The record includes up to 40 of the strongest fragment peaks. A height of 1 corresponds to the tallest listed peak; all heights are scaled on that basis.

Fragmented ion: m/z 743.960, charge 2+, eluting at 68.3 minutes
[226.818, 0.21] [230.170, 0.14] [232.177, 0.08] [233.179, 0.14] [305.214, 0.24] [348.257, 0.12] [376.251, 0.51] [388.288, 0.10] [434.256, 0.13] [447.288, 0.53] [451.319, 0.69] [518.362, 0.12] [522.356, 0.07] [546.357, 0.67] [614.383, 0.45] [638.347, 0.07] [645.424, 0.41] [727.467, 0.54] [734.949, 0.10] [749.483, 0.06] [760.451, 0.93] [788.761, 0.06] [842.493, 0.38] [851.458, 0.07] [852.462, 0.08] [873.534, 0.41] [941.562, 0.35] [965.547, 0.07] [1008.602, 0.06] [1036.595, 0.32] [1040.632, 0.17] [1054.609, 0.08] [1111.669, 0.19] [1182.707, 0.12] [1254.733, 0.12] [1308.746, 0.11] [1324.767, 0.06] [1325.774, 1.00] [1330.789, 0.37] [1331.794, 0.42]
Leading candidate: (tmtpro)-AAVVDLYK(tmtpro)
Match probability: 0.99
Other candidates: none
Mods: a TMTpro tag on the N-terminus and a TMTpro tag on K8
Calculated monoisotopic mass: 1485.9052 Da
Backbone bonds with an ion: 7 of 7
Source protein: Putative soluble lytic transglycosylase (mltE, Q6MNV6)
Species: Bdellovibrio bacteriovorus
Precursor neutral mass: 1485.905 Da
Residues whose order the peaks leave open: none
Peak assignments:
intact tag: 305.21
a1: 348.26
b1: 376.25
b2: 447.29
y1: 451.32
a3: 518.36
b3: 546.36
y2: 614.38
b4: 645.42
y3: 727.47
precursor-H2O++: 734.95
b5: 760.45
y4: 842.49
b6: 873.53
y5: 941.56
a7: 1008.60
b7: 1036.60
y6: 1040.63
y7: 1111.67

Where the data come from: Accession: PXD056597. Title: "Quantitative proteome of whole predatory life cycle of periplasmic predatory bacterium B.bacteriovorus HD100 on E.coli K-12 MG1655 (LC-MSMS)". Organism(s): Bdellovibrio bacteriovorus HD100. Conditions of this sample: strain: HD100 and K-12 MG1655; material: cell pellet; genotype: wild type; medium: Ca/HEPES buffer. The protein sample was treated with trypsin for digestion. Mass spectrometer: Orbitrap Fusion Lumos.